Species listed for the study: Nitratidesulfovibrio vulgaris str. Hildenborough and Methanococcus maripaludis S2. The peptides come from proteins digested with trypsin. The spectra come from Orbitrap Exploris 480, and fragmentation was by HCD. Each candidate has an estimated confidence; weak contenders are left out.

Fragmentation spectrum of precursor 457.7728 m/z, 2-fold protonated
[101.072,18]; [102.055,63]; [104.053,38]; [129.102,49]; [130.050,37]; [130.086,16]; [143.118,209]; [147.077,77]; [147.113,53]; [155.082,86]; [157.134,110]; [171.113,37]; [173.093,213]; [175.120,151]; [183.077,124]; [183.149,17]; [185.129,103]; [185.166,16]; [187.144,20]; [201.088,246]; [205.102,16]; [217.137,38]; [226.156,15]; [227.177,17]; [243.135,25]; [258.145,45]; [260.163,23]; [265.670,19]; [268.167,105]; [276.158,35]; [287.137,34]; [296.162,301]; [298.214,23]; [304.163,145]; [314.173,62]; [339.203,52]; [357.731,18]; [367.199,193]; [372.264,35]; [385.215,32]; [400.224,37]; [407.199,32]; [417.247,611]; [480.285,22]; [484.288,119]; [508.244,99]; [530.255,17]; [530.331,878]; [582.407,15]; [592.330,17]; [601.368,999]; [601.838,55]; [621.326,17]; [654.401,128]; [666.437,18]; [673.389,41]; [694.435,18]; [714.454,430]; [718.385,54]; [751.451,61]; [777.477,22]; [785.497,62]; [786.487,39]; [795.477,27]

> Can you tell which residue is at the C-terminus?
R = arginine.

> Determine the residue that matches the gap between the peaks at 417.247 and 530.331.
The interval measures 113.084 and matches leucine or isoleucine (L/I), residue mass 113.084.

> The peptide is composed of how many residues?
Length: 8 residues.

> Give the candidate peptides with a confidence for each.
EALALLER [near certain]

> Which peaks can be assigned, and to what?
102.055 → a1
157.134 → int. AL-28
173.093 → a2
175.120 → y1
183.077 → b2-18
185.129 → int. AL
201.088 → b2
227.177 → int. LL
243.135 → int. LE
265.670 → y4^2
287.137 → y2-17
296.162 → b3-18
298.214 → int. LAL
304.163 → y2
314.173 → b3
357.731 → y6^2
367.199 → b4-18
400.224 → y3-17
417.247 → y3
480.285 → b5-18
530.331 → y4
601.368 → y5
714.454 → y6
785.497 → y7
Another precursor seems to contribute: GIVRIDPLTMEK/3 at m/z 457.93, with y1 147.113, b2 171.113, y2 276.158, y3 407.199, y4 508.244, b6 654.401, y6 718.385, b7 751.451